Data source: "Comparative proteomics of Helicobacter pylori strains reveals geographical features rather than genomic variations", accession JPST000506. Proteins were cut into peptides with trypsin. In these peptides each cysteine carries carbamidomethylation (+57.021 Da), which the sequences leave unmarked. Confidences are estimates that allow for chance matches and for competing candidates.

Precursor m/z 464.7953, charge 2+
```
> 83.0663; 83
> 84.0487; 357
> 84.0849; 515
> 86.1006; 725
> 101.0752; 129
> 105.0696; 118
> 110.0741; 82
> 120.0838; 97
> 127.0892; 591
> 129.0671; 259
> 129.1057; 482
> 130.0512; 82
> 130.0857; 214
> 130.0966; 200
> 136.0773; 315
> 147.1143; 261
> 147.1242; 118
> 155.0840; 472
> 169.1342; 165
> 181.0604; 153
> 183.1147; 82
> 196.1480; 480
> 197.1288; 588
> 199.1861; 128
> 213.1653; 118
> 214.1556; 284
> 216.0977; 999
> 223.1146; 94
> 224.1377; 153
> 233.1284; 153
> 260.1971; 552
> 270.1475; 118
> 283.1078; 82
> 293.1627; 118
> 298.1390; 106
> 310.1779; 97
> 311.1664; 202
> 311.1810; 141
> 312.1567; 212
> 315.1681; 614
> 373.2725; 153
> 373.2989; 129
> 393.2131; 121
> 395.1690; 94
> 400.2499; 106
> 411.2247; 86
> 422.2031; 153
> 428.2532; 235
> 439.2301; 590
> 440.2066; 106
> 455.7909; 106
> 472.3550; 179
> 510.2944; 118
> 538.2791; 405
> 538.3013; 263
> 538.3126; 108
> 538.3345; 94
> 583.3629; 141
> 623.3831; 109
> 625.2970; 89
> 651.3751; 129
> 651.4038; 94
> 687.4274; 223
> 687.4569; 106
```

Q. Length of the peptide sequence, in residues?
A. The peptide is 8 residues long.

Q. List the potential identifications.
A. QISQVILK
Certainty: 0.95

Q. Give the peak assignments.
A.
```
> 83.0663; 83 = n/a
> 84.0487; 357 = n/a
> 84.0849; 515 = n/a
> 86.1006; 725 = n/a
> 101.0752; 129 = n/a
> 105.0696; 118 = n/a
> 110.0741; 82 = n/a
> 120.0838; 97 = n/a
> 127.0892; 591 = n/a
> 129.0671; 259 = n/a
> 129.1057; 482 = n/a
> 130.0512; 82 = n/a
> 130.0857; 214 = y1-17
> 130.0966; 200 = n/a
> 136.0773; 315 = n/a
> 147.1143; 261 = y1
> 147.1242; 118 = n/a
> 155.0840; 472 = n/a
> 169.1342; 165 = n/a
> 181.0604; 153 = n/a
> 183.1147; 82 = n/a
> 196.1480; 480 = n/a
> 197.1288; 588 = n/a
> 199.1861; 128 = n/a
> 213.1653; 118 = n/a
> 214.1556; 284 = a2
> 216.0977; 999 = n/a
> 223.1146; 94 = n/a
> 224.1377; 153 = b2-18
> 233.1284; 153 = n/a
> 260.1971; 552 = y2
> 270.1475; 118 = n/a
> 283.1078; 82 = n/a
> 293.1627; 118 = n/a
> 298.1390; 106 = n/a
> 310.1779; 97 = n/a
> 311.1664; 202 = b3-18
> 311.1810; 141 = n/a
> 312.1567; 212 = b3-17
> 315.1681; 614 = int. SQV
> 373.2725; 153 = n/a
> 373.2989; 129 = n/a
> 393.2131; 121 = n/a
> 395.1690; 94 = n/a
> 400.2499; 106 = n/a
> 411.2247; 86 = n/a
> 422.2031; 153 = n/a
> 428.2532; 235 = int. ISQV
> 439.2301; 590 = b4-18
> 440.2066; 106 = b4-17
> 455.7909; 106 = precursor-18^2+
> 472.3550; 179 = y4
> 510.2944; 118 = n/a
> 538.2791; 405 = n/a
> 538.3013; 263 = b5-18
> 538.3126; 108 = n/a
> 538.3345; 94 = n/a
> 583.3629; 141 = n/a
> 623.3831; 109 = n/a
> 625.2970; 89 = n/a
> 651.3751; 129 = b6-18
> 651.4038; 94 = n/a
> 687.4274; 223 = y6
> 687.4569; 106 = n/a
```

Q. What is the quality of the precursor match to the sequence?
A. The calculated m/z comes out at 464.7949, for an error of +0.8 ppm.